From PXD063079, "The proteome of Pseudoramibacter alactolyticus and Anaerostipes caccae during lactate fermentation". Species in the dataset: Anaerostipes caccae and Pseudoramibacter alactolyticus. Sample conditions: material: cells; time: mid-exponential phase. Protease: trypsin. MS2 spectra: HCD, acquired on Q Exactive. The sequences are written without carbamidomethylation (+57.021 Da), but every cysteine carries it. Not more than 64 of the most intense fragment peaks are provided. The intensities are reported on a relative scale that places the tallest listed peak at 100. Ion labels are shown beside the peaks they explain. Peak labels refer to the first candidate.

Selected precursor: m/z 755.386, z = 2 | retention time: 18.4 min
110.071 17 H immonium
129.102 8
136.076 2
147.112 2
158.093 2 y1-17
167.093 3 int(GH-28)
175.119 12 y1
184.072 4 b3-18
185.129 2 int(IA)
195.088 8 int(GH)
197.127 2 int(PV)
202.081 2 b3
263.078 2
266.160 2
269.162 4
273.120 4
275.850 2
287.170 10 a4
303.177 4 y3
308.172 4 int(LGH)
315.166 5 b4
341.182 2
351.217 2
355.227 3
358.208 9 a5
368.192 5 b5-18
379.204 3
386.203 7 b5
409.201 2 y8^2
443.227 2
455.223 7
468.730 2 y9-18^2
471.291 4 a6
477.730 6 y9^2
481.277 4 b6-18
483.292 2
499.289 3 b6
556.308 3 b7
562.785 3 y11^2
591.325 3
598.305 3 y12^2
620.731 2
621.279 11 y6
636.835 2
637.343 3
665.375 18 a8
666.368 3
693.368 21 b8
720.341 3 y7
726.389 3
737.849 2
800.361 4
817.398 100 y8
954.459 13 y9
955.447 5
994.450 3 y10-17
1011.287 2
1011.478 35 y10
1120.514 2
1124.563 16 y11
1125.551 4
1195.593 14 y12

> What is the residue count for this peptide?
16 residues long.

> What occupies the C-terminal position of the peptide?
R (arginine).

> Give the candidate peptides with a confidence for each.
#1 GSGIALGHPVGCTGAR [very strong, 99%]

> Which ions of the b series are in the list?
b3, b4, b5, b6, b7 and b8.

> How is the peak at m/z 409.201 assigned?
The ion y8^2 gives the peak at m/z 409.201; it corresponds to the last 8 residues (PVGCTGAR), charge 2+.

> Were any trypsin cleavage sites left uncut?
Zero missed sites.

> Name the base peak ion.
Peak at m/z 817.398, assigned y8: the last 8 residues (PVGCTGAR), charge 1+.